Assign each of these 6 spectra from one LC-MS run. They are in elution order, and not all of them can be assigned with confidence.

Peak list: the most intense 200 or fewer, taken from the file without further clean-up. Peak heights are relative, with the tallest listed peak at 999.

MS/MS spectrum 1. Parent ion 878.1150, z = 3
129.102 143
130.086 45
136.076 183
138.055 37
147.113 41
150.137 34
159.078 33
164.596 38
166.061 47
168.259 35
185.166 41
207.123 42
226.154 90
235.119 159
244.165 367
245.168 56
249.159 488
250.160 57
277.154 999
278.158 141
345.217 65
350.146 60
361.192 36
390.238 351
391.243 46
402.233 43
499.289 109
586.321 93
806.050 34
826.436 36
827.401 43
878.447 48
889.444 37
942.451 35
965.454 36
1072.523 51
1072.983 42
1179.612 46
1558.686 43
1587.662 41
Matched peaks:
m/z 147.113: y1 +K
m/z 244.165: y2 +P
m/z 345.217: y3 +T
m/z 402.233: y4 +G
m/z 499.289: y5 +P
m/z 586.321: y6 +S
m/z 1179.612: y12
m/z 1072.523: y21(2+)
m/z 277.154: b2 +IY
m/z 390.238: b3 +L
m/z 129.102: y1-18
m/z 130.086: y1-17
m/z 226.154: y2-18
m/z 164.596: y3-17(2+)
m/z 889.444: y18-17(2+)
m/z 249.159: a2
m/z 159.078: int. AS
m/z 207.123: int. PH-28
m/z 235.119: int. PH
m/z 350.146: int. PHD
m/z 136.076: imm(Y)
m/z 245.168: y2 isotope
m/z 250.160: a2 isotope
m/z 278.158: b2 isotope
m/z 391.243: b3 isotope
Hits:
  IYLVPHDASETARPINGPDSPGTPK | fairly confident
Explained intensity: 87%
Bond coverage: 10 of 24
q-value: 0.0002

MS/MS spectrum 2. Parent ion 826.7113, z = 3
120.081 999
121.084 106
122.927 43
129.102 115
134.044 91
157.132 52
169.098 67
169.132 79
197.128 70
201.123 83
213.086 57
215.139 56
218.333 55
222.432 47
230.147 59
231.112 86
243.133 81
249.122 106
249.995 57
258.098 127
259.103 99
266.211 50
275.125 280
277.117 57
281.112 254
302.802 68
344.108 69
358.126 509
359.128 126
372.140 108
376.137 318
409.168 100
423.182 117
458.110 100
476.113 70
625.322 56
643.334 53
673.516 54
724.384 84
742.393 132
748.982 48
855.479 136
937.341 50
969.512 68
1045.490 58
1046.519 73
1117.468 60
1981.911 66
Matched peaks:
m/z 134.044: y1 +D
m/z 281.112: y2 +F
m/z 275.125: b2 +HH
m/z 643.334: b6
m/z 742.393: b7 +V
m/z 855.479: b8 +I
m/z 969.512: b10 +GG
m/z 625.322: b6-18
m/z 724.384: b7-18
m/z 169.098: int. PA
m/z 201.123: int. VT
m/z 215.139: int. EI-28
m/z 243.133: int. EI
m/z 249.122: int. EF-28
m/z 259.103: int. GNS
m/z 277.117: int. EF
m/z 120.081: imm(F)
m/z 121.084: imm(F) isotope
Hits:
  HHPAVTVIGGPSGDDGGNSAEIEFD | fairly confident
Explained intensity: 49%
Bond coverage: 7 of 24
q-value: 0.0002

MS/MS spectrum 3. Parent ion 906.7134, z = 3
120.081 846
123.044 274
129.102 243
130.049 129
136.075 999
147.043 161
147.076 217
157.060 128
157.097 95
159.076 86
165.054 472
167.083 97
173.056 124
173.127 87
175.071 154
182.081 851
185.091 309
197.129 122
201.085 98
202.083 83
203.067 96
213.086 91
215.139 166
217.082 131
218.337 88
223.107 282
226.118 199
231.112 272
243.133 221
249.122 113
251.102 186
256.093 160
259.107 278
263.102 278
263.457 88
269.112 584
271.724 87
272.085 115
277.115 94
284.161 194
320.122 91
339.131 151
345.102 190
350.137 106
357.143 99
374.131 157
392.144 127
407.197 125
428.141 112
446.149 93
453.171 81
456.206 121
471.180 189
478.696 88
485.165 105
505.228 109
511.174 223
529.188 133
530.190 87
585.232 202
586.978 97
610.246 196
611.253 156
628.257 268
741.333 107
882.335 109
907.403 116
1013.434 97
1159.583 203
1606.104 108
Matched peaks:
m/z 182.081: y1 +Y
m/z 269.112: y2 +S
m/z 173.056: b2 +GD
m/z 345.102: b4 +GD
m/z 446.149: b5 +T
m/z 251.102: y2-18
m/z 428.141: b5-18
m/z 529.188: b6-18
m/z 628.257: b7-18
m/z 741.333: b8-18
m/z 202.083: a3
m/z 374.131: int. SGND
m/z 392.144: int. EFD
m/z 471.180: int. PSGND
m/z 505.228: int. IEFD
m/z 120.081: imm(F)
m/z 136.075: imm(Y)
m/z 530.190: b6-18 isotope
Hits:
  GDGDTTVIGGPSGNDGGNSAEIEFDSSY | tentative

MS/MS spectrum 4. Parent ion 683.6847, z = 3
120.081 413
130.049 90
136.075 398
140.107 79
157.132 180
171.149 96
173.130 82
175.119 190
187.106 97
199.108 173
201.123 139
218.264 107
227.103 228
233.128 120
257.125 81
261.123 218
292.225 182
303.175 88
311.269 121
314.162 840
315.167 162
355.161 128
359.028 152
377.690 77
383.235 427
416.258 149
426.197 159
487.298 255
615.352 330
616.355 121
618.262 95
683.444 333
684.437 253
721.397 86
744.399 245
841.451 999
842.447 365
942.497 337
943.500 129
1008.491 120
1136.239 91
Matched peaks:
m/z 175.119: y1 +R
m/z 303.175: y2 +Q
m/z 416.258: y3 +I
m/z 487.298: y4 +A
m/z 615.352: y5 +Q
m/z 744.399: y6 +E
m/z 841.451: y7 +P
m/z 942.497: y8 +T
m/z 173.130: int. VT-28
m/z 199.108: int. TP
m/z 201.123: int. VT
m/z 227.103: int. PE
m/z 233.128: int. PY-28
m/z 261.123: int. PY
m/z 355.161: int. PEQ
m/z 426.197: int. PEQA
m/z 120.081: imm(F)
m/z 136.075: imm(Y)
m/z 616.355: y5 isotope
m/z 943.500: y8 isotope
Hits:
  GSGTANFPYLVTPEQAIQR | confident
Explained intensity: 55%
Bond coverage: 8 of 18
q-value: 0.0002

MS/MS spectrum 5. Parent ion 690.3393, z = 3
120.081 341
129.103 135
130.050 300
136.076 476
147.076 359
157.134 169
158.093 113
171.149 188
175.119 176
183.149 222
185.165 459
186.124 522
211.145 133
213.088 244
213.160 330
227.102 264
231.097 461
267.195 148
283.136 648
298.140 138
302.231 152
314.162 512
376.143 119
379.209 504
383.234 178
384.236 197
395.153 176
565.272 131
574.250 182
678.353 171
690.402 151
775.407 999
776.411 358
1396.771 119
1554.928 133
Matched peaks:
m/z 175.119: y1 +R
m/z 379.209: y3 +FG
m/z 565.272: y5 +AD
m/z 283.136: y5(2+)
m/z 678.353: y6 +L
m/z 775.407: y7 +P
m/z 213.160: b2 +IV
m/z 158.093: y1-17
m/z 185.165: a2
m/z 183.149: int. PL-28
m/z 211.145: int. PL
m/z 120.081: imm(F)
m/z 776.411: y7 isotope
Hits:
  IVEDFQSGATM(+15.99)VPLADFGR | fairly confident
Explained intensity: 46%
Bond coverage: 6 of 18
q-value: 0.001

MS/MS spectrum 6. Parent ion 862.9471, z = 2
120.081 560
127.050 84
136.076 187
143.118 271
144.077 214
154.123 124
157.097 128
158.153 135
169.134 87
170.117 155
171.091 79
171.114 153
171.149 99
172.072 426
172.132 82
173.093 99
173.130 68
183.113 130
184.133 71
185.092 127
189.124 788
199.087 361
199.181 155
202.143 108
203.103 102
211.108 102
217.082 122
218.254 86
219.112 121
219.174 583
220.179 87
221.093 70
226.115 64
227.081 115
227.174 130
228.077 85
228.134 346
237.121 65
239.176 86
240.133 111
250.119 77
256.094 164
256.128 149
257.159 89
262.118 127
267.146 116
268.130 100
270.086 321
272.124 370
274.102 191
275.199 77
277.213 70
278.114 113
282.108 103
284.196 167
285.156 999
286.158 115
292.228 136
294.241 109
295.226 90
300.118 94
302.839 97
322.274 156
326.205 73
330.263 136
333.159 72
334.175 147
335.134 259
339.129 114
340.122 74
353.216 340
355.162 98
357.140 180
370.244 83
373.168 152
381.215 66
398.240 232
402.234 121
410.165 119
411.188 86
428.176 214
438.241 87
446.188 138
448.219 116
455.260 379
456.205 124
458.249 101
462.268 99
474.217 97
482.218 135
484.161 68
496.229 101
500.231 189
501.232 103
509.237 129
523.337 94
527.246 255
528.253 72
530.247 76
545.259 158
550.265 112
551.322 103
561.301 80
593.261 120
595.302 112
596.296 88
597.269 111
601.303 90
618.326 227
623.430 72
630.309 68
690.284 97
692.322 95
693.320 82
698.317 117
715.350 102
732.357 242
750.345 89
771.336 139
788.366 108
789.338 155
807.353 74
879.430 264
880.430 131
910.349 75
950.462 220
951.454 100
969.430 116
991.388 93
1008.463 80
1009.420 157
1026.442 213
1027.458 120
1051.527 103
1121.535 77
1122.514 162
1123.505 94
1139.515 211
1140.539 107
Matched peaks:
m/z 189.124: y2 +LG
m/z 157.097: b2 +VG
m/z 272.124: b3 +D
m/z 373.168: b4 +T
m/z 474.217: b5 +T
m/z 545.259: b6 +A
m/z 692.322: b7 +F
m/z 969.430: b9 +NY
m/z 1026.442: b10 +G
m/z 1139.515: b11 +L
m/z 171.114: y2-18
m/z 284.196: y3-18
m/z 355.162: b4-18
m/z 456.205: b5-18
m/z 527.246: b6-18
m/z 788.366: b8-18
m/z 789.338: b8-17
m/z 1009.420: b10-17
m/z 1121.535: b11-18
m/z 1122.514: b11-17
m/z 256.094: int. GDT-18
m/z 274.102: int. GDT
m/z 285.156: int. LNG
m/z 334.175: int. YGL
m/z 335.134: int. NYG
m/z 398.240: int. GLLN
m/z 448.219: int. NYGL
m/z 120.081: imm(F)
m/z 136.076: imm(Y)
m/z 286.158: int. LNG isotope
m/z 528.253: b6-18 isotope
m/z 693.320: b7 isotope
Hits:
  VGDTTAFNYGLLNGLLG | fairly confident
  VGDTTAFNYGILNGLLG | doubtful
These differ only by I and L, which have the same mass.
Explained intensity: 33%
Bond coverage: 10 of 16
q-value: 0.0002

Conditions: Conditions of this sample: material: conidial surface peptides (trypsin shaving); medium: potato dextrose agar. For digestion, trypsin was used. Instrument used: Q Exactive HF.